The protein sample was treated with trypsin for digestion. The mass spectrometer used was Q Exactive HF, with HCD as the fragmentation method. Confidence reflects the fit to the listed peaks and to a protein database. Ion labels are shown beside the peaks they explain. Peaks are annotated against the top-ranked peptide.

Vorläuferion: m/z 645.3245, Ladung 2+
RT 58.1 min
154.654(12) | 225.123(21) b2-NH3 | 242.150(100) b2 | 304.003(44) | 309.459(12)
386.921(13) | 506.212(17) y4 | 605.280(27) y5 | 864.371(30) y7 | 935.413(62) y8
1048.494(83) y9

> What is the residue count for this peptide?
A total of 11 residues.

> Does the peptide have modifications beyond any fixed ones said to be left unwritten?
Yes, it bears carbamidomethylation on C5.

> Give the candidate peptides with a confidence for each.
LQIAC[Carbamidomethyl]VVEDDK
How sure: very high

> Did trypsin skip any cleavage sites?
No site was missed.

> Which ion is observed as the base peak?
m/z 242.150 = b2; the first 2 residues (LQ), charge 1+.